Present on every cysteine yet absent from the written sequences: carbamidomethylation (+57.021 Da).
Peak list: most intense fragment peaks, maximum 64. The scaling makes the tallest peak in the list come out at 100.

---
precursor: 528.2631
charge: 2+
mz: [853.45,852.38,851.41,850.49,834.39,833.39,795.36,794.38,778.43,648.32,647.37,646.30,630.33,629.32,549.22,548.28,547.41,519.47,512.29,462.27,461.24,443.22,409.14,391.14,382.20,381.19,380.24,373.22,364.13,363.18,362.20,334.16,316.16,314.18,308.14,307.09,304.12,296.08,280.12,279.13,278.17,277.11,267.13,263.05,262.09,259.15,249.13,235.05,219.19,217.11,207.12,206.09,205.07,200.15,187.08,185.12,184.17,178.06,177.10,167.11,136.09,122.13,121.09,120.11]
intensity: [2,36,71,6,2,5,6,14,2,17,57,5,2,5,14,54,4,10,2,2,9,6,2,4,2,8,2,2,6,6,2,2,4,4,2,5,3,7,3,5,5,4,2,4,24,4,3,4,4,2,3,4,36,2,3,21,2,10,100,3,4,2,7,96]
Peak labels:
- y1, 185.12
- y2, 314.18
- y3, 461.24
- y4, 548.28
- y5, 647.37
- y6, 794.38
- y7, 851.41
- b2, 205.07
- b3, 262.09
- b4, 409.14
- y1-H2O, 167.11
- y2-H2O, 296.08
- y3-H2O, 443.22
- y5-H2O, 629.32
- y7-H2O, 833.39
- b2-H2O, 187.08
- b4-H2O, 391.14
- a2, 177.10
- a4, 381.19
- precursor-H2O 2+, 519.47
- Imm-F, 120.11
- y3 13C, 462.27
- y4 13C, 549.22
- y5 13C, 648.32
- y6 13C, 795.36
- y7 13C, 852.38
Match: GFGFVSFER[Label:13C(6)15N(4)] - high, 99%
Modified residues: a heavy SILAC label on R9 | Monoisotopic mass: 1054.5111 Da | Share of listed intensity explained: 82% | Bonds covered: 7 of 8

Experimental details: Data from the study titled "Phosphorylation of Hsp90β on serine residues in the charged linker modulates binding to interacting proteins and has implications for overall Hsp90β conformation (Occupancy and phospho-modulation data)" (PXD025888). Sample organism: Homo sapiens. Mass spectrometer: Orbitrap Fusion. Expect fragment mass errors of up to 0.5 m/z.